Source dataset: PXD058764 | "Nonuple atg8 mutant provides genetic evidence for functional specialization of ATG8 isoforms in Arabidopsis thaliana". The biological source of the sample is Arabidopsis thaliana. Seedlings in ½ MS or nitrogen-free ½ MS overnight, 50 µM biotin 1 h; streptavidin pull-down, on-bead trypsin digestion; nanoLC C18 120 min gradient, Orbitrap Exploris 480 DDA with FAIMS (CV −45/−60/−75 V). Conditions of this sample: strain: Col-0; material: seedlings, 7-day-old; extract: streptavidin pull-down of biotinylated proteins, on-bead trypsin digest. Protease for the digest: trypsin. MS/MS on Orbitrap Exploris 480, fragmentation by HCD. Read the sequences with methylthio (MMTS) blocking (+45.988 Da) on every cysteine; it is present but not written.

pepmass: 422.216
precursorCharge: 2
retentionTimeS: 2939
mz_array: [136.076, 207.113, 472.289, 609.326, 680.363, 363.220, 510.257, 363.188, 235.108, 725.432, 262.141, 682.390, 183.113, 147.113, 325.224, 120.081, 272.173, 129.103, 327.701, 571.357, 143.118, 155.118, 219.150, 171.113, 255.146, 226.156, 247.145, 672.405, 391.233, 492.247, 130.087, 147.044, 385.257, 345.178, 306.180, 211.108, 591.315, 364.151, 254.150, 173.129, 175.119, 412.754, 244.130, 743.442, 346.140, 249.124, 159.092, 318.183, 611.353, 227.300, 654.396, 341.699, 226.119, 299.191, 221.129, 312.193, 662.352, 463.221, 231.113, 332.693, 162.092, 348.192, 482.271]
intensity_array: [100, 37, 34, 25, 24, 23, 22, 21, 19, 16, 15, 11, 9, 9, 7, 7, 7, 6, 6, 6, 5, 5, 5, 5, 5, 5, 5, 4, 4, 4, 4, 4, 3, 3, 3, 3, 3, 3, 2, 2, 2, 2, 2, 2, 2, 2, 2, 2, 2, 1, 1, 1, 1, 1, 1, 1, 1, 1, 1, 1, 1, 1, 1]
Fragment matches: {"120.081": "imm(F)", "129.103": "y1-H2O", "130.087": "y1-NH3", "136.076": "imm(Y)", "143.118": "AV-CO internal", "147.113": "y1", "171.113": "AV internal", "207.113": "a2", "219.150": "VF-CO internal", "221.129": "FT-CO internal", "231.113": "FT-H2O internal", "235.108": "b2", "244.130": "y2-H2O", "247.145": "VF internal", "249.124": "FT internal", "262.141": "y2", "306.180": "a3", "318.183": "AVF internal", "345.178": "y3-H2O", "346.140": "FTD-H2O internal", "348.192": "VFT internal", "363.188": "y3", "364.151": "FTD internal", "463.221": "VFTD internal", "492.247": "y4-H2O", "510.257": "y4", "591.315": "y5-H2O", "609.326": "y5", "662.352": "y6-H2O", "680.363": "y6"}
Best hit: YAVFTDK
Est. probability: 99%
Lower-ranked matches: nothing close
Molecular formula: C40H58N8O12
Calculated mass: 842.4174 Da
Matched intensity: 66%